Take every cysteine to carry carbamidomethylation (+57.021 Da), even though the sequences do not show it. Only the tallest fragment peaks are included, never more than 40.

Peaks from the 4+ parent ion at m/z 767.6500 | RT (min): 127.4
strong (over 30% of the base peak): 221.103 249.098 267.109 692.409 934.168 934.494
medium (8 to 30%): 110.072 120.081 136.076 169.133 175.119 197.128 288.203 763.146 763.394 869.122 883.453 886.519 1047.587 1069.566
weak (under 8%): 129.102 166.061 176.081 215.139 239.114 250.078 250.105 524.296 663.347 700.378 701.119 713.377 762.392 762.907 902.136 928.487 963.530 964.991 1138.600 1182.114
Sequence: EHPVIESHPDNALEDLRLDKPFPELR at M+1 - high
Theoretical neutral mass: 3065.5570 Da
Intensity explained: 59%
Order taken from the database: E1-H2, P3-H8, P9-D10, N11-D15, L16-D19, K20-E24
Peaks accounted for: 110.072 -> imm. H, 120.081 -> imm. F, 169.133 -> internal PV-CO, 175.119 -> y1, 197.128 -> internal PV, 239.114 -> a2, 249.098 -> b2-H2O, 267.109 -> b2, 288.203 -> y2, 663.347 -> internal PVIESH, 692.409 -> y11^2, 713.377 -> y18^3, 763.146 -> parent-NH3^4, 763.394 -> parent-NH3^4 isotope, 886.519 -> y7, 934.168 -> y24^3, 963.530 -> y16^2, 1069.566 -> y18^2

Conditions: The sample under study is from Homo sapiens. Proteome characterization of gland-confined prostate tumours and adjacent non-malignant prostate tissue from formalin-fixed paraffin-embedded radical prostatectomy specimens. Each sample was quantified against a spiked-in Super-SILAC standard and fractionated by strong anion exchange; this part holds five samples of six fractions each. Sample details: material: prostate tissue, formalin-fixed paraffin-embedded; method: Super-SILAC spike-in standard, SAX fractionation, Q Exactive; extract: whole cell protein extract, FASP digest. Digest: trypsin. How were the ions fragmented? By HCD.